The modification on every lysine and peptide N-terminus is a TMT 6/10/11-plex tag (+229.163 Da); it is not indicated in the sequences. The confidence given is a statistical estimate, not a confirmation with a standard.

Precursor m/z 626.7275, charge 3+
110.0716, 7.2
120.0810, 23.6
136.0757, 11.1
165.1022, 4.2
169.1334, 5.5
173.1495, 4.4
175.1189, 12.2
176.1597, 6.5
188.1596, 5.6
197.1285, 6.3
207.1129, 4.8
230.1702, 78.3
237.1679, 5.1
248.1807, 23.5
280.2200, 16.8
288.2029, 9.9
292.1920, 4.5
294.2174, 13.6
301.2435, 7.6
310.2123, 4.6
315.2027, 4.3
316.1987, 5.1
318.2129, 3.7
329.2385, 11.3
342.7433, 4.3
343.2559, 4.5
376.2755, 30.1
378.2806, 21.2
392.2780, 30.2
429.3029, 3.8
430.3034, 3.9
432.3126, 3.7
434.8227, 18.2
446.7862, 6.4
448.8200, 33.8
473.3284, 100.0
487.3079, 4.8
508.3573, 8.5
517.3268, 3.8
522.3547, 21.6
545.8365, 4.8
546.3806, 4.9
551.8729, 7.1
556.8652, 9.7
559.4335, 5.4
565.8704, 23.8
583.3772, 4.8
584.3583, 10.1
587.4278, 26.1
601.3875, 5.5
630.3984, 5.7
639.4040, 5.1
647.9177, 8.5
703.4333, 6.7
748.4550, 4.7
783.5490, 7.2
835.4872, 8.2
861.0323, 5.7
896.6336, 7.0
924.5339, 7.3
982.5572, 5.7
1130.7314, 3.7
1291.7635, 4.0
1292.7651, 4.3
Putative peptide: KPVLFSFQPK [secure, 99%]
Chemical formula: C83[13C]12H151N16[15N]3O19
Calculated mass: 1877.1747 Da
Precursor mass error: -7.5 ppm
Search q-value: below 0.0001
Taxon: Equus caballus
Neutral mass: 1877.161 Da
Order not fixed by the main ion series: none
Fragment matches:
m/z 376.2755: y1
m/z 473.3284: y2
m/z 237.1679: y2^2
m/z 601.3875: y3
m/z 748.4550: y4
m/z 835.4872: y5
m/z 982.5572: y6
m/z 1291.7635: y9
m/z 587.4278: b1
m/z 294.2174: b1^2
m/z 342.7433: b2^2
m/z 783.5490: b3
m/z 392.2780: b3^2
m/z 896.6336: b4
m/z 448.8200: b4^2
m/z 522.3547: b5^2
m/z 1130.7314: b6
m/z 565.8704: b6^2
m/z 639.4040: b7^2
m/z 703.4333: b8^2
m/z 583.3772: y3-18
m/z 584.3583: y3-17
m/z 556.8652: b6-18^2
m/z 630.3984: b7-18^2
m/z 559.4335: a1
m/z 169.1334: int(PV-28)
m/z 197.1285: int(PV)
m/z 310.2123: int(PVL)
m/z 120.0810: imm. F
m/z 230.1702: whole tag
m/z 1292.7651: y9 13C

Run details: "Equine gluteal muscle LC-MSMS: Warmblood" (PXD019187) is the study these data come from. The analysed material came from Equus caballus. Experimental condition: strain: Warmblood; material: gluteus medius muscle; mixed groups: myofibrillar myopathy and control horses in one TMT10 set; extract: RIPA buffer protein extract, tryptic peptides. enzyme=trypsin. Instrument = Q Exactive HF.